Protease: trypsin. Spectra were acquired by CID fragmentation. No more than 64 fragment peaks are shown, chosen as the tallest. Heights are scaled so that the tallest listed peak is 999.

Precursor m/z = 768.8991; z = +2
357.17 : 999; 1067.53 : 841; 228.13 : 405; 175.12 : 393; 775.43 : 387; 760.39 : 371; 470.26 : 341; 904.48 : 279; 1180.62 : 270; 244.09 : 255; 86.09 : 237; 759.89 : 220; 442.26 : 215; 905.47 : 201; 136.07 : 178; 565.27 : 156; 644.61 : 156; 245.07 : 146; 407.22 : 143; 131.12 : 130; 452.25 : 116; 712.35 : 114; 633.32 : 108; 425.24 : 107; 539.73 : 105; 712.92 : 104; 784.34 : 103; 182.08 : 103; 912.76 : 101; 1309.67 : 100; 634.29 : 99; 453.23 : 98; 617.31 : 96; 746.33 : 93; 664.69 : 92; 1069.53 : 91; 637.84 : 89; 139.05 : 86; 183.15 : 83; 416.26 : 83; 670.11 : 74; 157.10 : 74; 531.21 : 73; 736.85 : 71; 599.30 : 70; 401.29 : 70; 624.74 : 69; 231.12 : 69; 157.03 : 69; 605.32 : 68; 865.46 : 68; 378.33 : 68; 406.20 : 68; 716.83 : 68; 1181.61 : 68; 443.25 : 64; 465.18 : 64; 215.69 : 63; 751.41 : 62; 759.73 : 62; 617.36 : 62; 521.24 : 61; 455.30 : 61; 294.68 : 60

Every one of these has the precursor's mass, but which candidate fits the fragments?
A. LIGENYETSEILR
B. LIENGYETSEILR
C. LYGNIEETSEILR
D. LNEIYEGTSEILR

LNEIYEGTSEILR, labeled D.

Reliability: 0.99
Peak annotations: 175.12 (y1+); 401.29 (y3+); 617.36 (y5+); 775.43 (y7+); 904.48 (y8+); 1067.53 (y9+); 1180.62 (y10+); 1309.67 (y11+); 712.35 (y12++); 228.13 (b2+); 357.17 (b3+); 470.26 (b4+); 633.32 (b5+); 452.25 (b4-H2O+); 453.23 (b4-NH3+); 759.89 (precursor-H2O++); 760.39 (precursor-NH3++); 244.09 (NE internal); 406.20 (EIY internal); 443.25 (SEIL internal); 86.09 (Imm-L/I); 136.07 (Imm-Y)